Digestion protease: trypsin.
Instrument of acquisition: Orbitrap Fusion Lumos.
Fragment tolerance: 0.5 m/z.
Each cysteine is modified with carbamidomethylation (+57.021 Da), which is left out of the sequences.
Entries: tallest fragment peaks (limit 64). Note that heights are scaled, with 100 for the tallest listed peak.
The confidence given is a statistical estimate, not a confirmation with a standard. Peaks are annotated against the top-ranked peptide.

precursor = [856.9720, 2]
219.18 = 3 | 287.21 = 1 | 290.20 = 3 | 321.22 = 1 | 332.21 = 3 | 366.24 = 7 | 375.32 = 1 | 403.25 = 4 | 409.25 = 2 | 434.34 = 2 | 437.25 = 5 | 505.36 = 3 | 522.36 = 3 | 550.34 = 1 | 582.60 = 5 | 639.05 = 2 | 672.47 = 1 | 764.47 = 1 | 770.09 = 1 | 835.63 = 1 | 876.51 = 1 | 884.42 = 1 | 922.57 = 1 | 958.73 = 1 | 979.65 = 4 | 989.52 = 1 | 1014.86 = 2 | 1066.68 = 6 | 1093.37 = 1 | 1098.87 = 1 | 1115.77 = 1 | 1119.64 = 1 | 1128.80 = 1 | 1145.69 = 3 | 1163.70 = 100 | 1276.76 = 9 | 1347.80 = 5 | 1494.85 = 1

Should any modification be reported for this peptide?
No, there is none to report.

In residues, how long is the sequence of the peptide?
The peptide is 16 residues long.

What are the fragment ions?
b2: 219.18
b3: 366.24
a4: 409.25
b4: 437.25
a5: 522.36
b5: 550.34
y11(2+): 582.60
y6: 672.47
y9: 979.65
y10: 1066.68
y11-18: 1145.69
y11: 1163.70
y12: 1276.76
y13: 1347.80

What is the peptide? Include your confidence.
FAFALPSGSYATVLLR, confident

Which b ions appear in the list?
b2, b3, b4 and b5.

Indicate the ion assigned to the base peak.
m/z 1163.70 is labelled y11, which refers to the last 11 residues (PSGSYATVLLR), charge 1+.

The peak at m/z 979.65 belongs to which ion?
Peak m/z 979.65 -> y9: the last 9 residues (GSYATVLLR), charge 1+.

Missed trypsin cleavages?
None present.